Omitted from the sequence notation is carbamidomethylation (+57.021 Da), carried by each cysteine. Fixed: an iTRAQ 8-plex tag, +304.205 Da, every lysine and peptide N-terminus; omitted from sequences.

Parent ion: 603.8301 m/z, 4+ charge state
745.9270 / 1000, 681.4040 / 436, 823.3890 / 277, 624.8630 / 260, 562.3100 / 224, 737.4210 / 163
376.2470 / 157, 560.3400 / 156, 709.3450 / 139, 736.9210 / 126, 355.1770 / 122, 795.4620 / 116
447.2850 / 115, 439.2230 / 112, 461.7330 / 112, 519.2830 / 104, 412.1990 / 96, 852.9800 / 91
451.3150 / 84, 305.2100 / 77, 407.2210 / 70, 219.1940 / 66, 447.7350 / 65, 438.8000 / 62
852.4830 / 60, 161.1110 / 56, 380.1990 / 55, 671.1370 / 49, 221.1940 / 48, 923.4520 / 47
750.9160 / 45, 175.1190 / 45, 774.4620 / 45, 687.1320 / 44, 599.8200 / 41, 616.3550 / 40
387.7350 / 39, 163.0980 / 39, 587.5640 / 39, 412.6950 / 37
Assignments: y1 (175.1190), cleaved tag (305.2100), b1 (376.2470), y5²⁺ (438.8000), b2 (447.2850), y7²⁺ (560.3400), b3 (562.3100), y8-NH3²⁺ (616.3550), y8²⁺ (624.8630), y9²⁺ (681.4040), b4 (709.3450), y10-H2O²⁺ (736.9210), y10-NH3²⁺ (737.4210), y10²⁺ (745.9270), y11²⁺ (795.4620), b5 (823.3890), y12²⁺ (852.4830), y12²⁺ 13C (852.9800)
Peptide call: AADM[Oxidation]NVELENEGKVLR
Reliability: high, 99%
Other contenders: none found
Modified residues: oxidation on M4
Chemical formula: C88[13C]14H174N28[15N]2O34S
Calculated monoisotopic mass: 2411.2940 Da
Matched intensity: 71%
Species: Phaeodactylum tricornutum

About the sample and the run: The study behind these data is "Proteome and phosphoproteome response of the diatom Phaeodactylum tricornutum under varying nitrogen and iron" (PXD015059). Sample from Phaeodactylum tricornutum. Conditions of this sample: material: cells. Digested with trypsin. The spectra were recorded on LTQ Orbitrap Velos.